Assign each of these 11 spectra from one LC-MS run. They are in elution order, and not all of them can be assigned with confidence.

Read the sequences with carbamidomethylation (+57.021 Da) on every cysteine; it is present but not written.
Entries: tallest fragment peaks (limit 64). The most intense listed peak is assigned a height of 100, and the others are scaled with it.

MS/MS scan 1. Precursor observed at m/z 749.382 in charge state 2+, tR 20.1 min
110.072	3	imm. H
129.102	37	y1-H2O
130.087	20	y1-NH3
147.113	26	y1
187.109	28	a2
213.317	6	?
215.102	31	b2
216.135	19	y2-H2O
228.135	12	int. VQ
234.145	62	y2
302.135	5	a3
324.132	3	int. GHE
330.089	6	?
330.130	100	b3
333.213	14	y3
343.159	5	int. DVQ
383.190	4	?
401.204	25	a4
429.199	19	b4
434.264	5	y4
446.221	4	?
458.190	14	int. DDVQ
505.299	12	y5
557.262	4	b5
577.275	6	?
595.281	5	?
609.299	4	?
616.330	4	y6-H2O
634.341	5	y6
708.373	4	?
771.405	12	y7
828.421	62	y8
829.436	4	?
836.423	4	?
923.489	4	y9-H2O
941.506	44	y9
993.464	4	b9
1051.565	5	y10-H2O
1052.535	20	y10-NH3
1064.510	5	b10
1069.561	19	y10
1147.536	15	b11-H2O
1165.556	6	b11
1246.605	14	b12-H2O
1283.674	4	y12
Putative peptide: VDDVQLGHEATVSK, high
Molecular formula: C63H104N18O24; Backbone bonds with an ion: 12 of 13; Measured neutral mass: 1496.749 Da

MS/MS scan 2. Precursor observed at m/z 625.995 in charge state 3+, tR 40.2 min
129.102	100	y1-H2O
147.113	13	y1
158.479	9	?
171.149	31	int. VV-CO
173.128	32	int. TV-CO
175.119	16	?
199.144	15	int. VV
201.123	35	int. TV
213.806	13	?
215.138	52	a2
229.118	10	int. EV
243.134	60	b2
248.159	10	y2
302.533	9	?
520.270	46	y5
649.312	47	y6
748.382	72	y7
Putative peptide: LEVKPMTETVVEANSTK, fairly high
Molecular formula: C80H138N20O29S; Backbone bonds with an ion: 6 of 16; Measured neutral mass: 1874.963 Da

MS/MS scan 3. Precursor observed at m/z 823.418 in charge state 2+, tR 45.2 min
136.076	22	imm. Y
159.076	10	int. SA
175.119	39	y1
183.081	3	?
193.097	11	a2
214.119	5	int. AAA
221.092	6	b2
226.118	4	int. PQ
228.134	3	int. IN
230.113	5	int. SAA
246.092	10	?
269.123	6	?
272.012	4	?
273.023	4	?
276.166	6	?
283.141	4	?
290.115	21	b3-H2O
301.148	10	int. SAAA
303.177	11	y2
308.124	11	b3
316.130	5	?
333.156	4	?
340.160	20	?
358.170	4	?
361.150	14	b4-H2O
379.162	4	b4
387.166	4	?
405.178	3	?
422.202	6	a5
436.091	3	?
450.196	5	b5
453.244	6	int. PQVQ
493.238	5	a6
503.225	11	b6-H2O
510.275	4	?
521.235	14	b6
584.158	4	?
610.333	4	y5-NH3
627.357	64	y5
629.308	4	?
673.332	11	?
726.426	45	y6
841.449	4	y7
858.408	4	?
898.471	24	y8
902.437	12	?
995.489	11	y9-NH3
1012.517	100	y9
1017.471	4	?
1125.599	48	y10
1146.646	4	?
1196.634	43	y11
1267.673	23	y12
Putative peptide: GYSAAAINGDVPQVQR, high
Molecular formula: C70H112N22O24; Backbone bonds with an ion: 12 of 15; Measured neutral mass: 1644.821 Da

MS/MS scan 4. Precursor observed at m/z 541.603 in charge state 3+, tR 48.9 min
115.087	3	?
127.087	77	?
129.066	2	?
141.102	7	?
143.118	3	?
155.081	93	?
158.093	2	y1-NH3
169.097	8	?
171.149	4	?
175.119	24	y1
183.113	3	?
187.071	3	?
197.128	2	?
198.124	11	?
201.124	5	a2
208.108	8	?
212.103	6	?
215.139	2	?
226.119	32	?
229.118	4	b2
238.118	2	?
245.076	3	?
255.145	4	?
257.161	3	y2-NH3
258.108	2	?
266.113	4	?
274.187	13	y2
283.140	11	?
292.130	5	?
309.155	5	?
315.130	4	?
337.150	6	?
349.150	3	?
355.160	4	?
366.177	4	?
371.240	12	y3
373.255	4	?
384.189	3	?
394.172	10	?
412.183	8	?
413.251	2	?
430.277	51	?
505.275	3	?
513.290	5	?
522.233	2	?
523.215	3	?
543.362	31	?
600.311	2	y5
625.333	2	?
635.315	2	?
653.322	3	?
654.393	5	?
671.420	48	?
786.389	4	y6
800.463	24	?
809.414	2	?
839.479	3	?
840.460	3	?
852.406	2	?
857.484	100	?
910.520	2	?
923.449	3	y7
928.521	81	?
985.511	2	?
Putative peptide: LDELTQHWNDPVR, fairly high
Molecular formula: C71H107N21O23; Backbone bonds with an ion: 7 of 12; Measured neutral mass: 1621.787 Da

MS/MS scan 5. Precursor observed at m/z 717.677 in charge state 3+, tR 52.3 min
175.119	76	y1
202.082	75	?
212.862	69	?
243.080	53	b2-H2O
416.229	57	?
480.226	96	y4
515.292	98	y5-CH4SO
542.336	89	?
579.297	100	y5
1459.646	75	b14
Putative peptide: [+42.0106]-SMLNRPASGTDTGEIVASM[+15.9949]R, low
Measured neutral mass: 2150.009 Da

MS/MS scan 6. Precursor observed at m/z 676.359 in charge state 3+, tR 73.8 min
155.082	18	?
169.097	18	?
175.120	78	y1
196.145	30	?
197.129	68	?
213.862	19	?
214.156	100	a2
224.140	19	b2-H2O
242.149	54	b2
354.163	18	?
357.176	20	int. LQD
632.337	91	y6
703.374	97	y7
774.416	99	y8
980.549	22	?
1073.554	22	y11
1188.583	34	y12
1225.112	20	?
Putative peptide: QILQDLKDGELAAGEIASR, fairly high
Molecular formula: C86H147N25O31; Backbone bonds with an ion: 7 of 18; Measured neutral mass: 2026.055 Da

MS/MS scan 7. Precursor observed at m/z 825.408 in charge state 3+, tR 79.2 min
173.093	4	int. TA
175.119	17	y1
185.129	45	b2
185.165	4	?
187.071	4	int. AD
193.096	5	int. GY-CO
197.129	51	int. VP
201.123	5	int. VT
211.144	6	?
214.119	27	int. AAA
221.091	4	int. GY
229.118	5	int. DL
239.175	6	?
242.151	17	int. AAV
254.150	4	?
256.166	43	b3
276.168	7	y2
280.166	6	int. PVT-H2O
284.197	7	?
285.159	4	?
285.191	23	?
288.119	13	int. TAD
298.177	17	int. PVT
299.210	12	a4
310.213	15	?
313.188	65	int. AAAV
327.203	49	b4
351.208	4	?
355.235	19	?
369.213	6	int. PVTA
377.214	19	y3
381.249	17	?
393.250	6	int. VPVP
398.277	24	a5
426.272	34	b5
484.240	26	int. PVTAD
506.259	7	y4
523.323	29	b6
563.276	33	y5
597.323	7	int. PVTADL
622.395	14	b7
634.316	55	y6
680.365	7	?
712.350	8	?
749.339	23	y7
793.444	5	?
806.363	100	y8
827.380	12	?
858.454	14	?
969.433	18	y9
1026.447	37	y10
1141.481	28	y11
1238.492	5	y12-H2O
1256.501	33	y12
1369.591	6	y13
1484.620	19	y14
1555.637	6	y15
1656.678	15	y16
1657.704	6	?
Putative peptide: IAAAVPVPVTADLDDGYGDAGETTR, high
Molecular formula: C106H168N28O40; Backbone bonds with an ion: 22 of 24; Measured neutral mass: 2473.202 Da

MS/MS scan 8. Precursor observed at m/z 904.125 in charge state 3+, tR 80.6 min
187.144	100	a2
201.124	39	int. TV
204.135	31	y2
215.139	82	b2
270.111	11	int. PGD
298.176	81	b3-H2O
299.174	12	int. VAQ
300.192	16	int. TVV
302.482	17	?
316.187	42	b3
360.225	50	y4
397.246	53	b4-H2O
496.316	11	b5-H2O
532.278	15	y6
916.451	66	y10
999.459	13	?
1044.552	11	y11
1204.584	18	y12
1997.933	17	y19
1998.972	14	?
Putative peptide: TLTVVAQPGDYFTLCKPGMVGDGVGK, fairly high
Molecular formula: C120H192N30O37S2; Backbone bonds with an ion: 9 of 25; Measured neutral mass: 2709.353 Da

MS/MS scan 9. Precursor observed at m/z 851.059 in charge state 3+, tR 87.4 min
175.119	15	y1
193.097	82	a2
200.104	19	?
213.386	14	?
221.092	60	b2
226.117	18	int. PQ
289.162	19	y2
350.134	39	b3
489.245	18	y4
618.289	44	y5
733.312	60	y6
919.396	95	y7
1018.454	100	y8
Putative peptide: GYEVDSSVIDGPQSVVWDEAENR, fairly high
Molecular formula: C109H163N29O42; Backbone bonds with an ion: 9 of 22; Measured neutral mass: 2550.155 Da

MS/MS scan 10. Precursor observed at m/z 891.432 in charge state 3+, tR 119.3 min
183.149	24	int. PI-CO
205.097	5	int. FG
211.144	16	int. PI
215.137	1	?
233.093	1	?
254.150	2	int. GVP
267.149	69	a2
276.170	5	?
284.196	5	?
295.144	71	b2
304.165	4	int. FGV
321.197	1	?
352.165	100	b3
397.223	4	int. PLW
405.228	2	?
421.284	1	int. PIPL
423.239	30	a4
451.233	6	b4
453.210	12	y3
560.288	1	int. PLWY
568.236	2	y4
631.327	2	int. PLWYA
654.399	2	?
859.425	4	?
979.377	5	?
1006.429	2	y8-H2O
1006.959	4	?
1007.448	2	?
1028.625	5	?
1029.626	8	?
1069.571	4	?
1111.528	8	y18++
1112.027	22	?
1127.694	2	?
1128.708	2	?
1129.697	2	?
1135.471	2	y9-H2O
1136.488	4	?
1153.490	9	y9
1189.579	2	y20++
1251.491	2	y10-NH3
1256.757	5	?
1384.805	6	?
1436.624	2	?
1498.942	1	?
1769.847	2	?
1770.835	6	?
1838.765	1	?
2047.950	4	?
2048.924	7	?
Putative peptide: FFGVPIPLWYALDENGERDYDR, fairly high
Molecular formula: C125H174N30O36; Backbone bonds with an ion: 6 of 21; Measured neutral mass: 2671.274 Da

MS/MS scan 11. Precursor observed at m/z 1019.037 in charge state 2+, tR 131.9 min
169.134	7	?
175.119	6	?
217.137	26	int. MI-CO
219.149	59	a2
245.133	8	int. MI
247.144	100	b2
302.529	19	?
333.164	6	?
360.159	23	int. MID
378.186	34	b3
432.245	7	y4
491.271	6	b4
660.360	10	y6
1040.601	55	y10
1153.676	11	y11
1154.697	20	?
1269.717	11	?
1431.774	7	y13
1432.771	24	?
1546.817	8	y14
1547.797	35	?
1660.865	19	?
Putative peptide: FVMIDYDLPVALLDDAVK, fairly high
Molecular formula: C95H149N19O28S; Backbone bonds with an ion: 8 of 17; Measured neutral mass: 2036.059 Da

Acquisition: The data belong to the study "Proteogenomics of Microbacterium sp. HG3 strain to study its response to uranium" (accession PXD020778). This one is from Microbacterium sp. The digesting enzyme was trypsin. Measured on Q Exactive HF.